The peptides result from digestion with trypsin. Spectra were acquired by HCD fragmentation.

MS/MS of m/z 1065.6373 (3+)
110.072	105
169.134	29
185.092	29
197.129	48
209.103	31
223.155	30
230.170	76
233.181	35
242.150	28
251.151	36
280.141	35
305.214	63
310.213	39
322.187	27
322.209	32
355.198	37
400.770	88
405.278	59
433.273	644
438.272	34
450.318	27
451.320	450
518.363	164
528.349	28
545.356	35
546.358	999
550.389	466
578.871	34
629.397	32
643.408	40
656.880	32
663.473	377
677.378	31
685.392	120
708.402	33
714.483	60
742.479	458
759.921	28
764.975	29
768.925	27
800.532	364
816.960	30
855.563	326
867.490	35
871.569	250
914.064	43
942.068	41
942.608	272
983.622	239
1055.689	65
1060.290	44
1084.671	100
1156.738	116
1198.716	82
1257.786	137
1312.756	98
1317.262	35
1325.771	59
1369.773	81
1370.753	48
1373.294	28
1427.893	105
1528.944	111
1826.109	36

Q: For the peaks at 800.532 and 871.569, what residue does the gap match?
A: The gap is 71.037, which matches alanine (A), residue mass 71.037.

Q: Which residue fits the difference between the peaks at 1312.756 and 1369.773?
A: Gap of 57.017 observed, consistent with residue mass 57.021 for glycine (G).

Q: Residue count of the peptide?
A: Residue count: 25.

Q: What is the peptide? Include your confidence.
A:
1. [TMTpro]-QIPVLQTNNGPSLTGLTTIAAHLVK[TMTpro], probability 0.90

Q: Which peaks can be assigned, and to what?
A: 110.072 -> immonium H; 169.134 -> PV-CO internal; 185.092 -> PS internal; 197.129 -> PV internal; 209.103 -> AH internal; 223.155 -> HL-CO internal; 242.150 -> LQ internal; 251.151 -> HL internal; 280.141 -> AAH internal; 305.214 -> intact tag; 310.213 -> IPV internal; 322.187 -> AHL internal; 355.198 -> GPSL internal; 400.770 -> y4 2+; 405.278 -> a1; 433.273 -> b1; 438.272 -> PVLQ internal; 451.320 -> y1; 518.363 -> a2; 528.349 -> y7 2+; 546.358 -> b2; 550.389 -> y2; 578.871 -> y8 2+; 629.397 -> y9 2+; 643.408 -> b3; 663.473 -> y3; 714.483 -> a4; 742.479 -> b4; 764.975 -> y12 2+; 800.532 -> y4; 855.563 -> b5; 871.569 -> y5; 942.068 -> y16 2+; 942.608 -> y6; 983.622 -> b6; 1055.689 -> y7; 1084.671 -> b7; 1156.738 -> y8; 1198.716 -> b8; 1257.786 -> y9; 1312.756 -> b9; 1369.773 -> b10; 1373.294 -> y24-NH3 2+; 1427.893 -> y11; 1528.944 -> y12; 1826.109 -> y15

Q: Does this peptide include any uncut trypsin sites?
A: Zero missed sites.

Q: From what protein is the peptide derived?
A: Eukaryotic translation elongation factor 1 epsilon-1 (EEF1E1, O43324, Homo sapiens), residues 29 to 53.

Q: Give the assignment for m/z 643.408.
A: Assignment for m/z 643.408: b3, i.e. the first 3 residues (QIP), charge 1+.

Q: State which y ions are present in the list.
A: y1, y2, y3, y4, y5, y6, y7, y8, y9, y11, y12, y15 and y16.